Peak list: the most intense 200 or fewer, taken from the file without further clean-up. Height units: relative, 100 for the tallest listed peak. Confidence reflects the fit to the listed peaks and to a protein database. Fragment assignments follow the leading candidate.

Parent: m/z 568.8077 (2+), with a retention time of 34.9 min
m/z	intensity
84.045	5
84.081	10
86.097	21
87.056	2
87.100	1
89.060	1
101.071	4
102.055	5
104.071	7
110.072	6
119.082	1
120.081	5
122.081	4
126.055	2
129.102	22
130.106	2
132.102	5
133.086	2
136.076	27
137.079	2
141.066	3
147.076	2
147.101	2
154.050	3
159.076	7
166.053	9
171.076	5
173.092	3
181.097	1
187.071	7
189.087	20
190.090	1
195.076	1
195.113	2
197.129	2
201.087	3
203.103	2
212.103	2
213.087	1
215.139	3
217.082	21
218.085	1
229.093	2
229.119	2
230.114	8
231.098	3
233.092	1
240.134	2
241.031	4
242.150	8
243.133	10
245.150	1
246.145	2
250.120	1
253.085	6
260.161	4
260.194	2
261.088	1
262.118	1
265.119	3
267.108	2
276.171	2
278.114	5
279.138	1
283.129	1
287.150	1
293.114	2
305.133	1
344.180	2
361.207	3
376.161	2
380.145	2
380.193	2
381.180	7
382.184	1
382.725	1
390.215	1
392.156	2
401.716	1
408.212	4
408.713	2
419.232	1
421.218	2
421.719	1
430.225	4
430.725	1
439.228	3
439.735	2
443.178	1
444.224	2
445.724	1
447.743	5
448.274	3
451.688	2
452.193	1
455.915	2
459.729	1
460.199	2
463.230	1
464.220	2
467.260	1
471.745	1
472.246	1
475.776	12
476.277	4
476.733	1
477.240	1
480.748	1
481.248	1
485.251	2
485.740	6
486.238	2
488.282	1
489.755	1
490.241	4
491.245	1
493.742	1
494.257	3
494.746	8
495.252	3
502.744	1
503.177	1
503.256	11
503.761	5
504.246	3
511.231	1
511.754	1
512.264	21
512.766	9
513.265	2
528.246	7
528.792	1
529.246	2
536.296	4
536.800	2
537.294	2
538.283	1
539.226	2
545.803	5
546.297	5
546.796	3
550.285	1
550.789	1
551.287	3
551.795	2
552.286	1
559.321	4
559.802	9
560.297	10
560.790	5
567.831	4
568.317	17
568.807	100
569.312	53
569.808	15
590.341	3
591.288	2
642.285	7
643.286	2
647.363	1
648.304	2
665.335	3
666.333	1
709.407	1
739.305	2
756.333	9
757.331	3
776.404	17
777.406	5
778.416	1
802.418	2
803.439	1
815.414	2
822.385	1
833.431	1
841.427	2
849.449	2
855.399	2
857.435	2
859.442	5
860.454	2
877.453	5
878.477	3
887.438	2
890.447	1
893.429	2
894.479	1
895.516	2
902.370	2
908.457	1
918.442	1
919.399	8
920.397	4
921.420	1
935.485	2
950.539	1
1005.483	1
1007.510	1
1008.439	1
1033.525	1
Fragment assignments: 568.81 -> prec^2, 569.31 -> prec^2+i, 86.10 -> imm L/I, 776.40 -> b(7), 569.81 -> prec^2+2i, 475.78 -> y(8)^2, 503.26 -> b(9)^2, 84.08 -> imm K-17, 560.30 -> prec-17^2, 243.13 -> y(2)-17, 559.80 -> prec-18^2, 242.15 -> y(2)-18, 494.75 -> b(9)-17^2, 187.07 -> b(2), 159.08 -> a(2), 877.45 -> b(8), 120.08 -> imm F, 503.76 -> b(9)^2+i, 102.06 -> imm E, 777.41 -> b(7)+i, 859.44 -> b(8)-18, 132.10 -> y(1), 84.05 -> imm E-18, 101.07 -> imm Q, 476.28 -> y(8)^2+i, 490.24 -> b(4), 430.23 -> b(8)-18^2, 260.16 -> y(2), 494.26 -> b(9)-18^2, 439.23 -> b(8)^2, 495.25 -> b(9)-17^2+i, 361.21 -> y(3), 648.30 -> b(6), 591.29 -> b(5), 380.19 -> b(7)-17^2, 344.18 -> y(3)-17, 430.73 -> b(8)-18^2+i, 467.26 -> y(8)-17^2, 950.54 -> y(8), 491.25 -> b(4)+i, 87.10 -> imm L/I+i, 778.42 -> b(7)+2i
Best candidate: GEFRTGKTQI, probability 0.80 / GEFRTGKTQL, probability 0.15
I/L variants: identical fragment masses.
Probably co-isolated: SEYNNFKSM[Oxidation] (2+, m/z 568.24): 166.05 -> y(1), 217.08 -> b(2), 253.09 -> y(2), 380.15 -> b(3), 381.18 -> y(3), 528.25 -> y(4), 756.33 -> y(6), 919.40 -> y(7)

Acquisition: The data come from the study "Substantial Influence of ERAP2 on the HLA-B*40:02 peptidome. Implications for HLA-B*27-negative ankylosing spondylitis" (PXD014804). The analysed material came from Homo sapiens. Sample conditions: strain: HMy2.C1R transfected with HLA-B*40:02; material: B lymphoblastoid cells; extract: HLA class I-bound peptides (W6/32 immunoaffinity, acid elution). The samples were not digested with a protease. Acquisition: HCD on Q Exactive.